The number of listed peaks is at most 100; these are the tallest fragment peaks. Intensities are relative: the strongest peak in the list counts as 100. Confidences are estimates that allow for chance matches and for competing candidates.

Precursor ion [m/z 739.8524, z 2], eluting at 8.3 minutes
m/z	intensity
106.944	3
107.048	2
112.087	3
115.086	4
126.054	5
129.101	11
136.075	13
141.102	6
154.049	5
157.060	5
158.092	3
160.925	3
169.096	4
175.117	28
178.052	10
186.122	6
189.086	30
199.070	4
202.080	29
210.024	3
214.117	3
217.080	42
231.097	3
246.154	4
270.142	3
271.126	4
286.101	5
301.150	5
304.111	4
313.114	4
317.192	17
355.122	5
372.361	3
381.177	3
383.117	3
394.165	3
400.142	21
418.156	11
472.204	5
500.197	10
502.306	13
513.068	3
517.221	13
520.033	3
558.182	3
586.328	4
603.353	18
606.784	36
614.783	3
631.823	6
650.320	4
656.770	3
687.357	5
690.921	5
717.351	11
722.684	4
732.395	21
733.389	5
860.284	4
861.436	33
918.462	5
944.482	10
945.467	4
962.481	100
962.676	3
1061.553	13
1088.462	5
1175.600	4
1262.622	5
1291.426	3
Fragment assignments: y1 = 175.12, y2 = 246.15, y3 = 317.19, y4 = 502.31, y5 = 603.35, y6 = 732.40, y7 = 861.44, y8 = 962.48, y9 = 1061.55, y10 = 1175.60, y11 = 1262.62, b2 = 217.08, b3 = 304.11, b4 = 418.16, b5 = 517.22, y1-NH3 = 158.09, y5-NH3 = 586.33, b2-H2O = 199.07, b3-H2O = 286.10, b4-H2O = 400.14, b5-NH3 = 500.20, a2 = 189.09, NV-CO internal = 186.12, SN internal = 202.08, NV internal = 214.12, TE internal = 231.10, SNV internal = 301.15, R-NH3 immonium = 112.09
Interpretation: SESNVTEETK(cam)AAR
P(correct): 0.90
Bonds covered: 11 of 12
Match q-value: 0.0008
Protein's organism: Streptomyces coelicolor
Precursor neutral mass: 1477.690 Da
Order taken from the database: S1-E2

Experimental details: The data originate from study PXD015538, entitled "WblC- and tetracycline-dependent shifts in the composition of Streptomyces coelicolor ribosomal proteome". Material from Streptomyces coelicolor A3(2) was analysed. The sample: strain: A3(2); material: 70S ribosome fraction; genotype: wblC deletion mutant; treatment: tetracycline; dose: 0.25 µg/ml; time: 2 h. Digested with trypsin. Fragmentation by HCD; spectra measured on Q Exactive.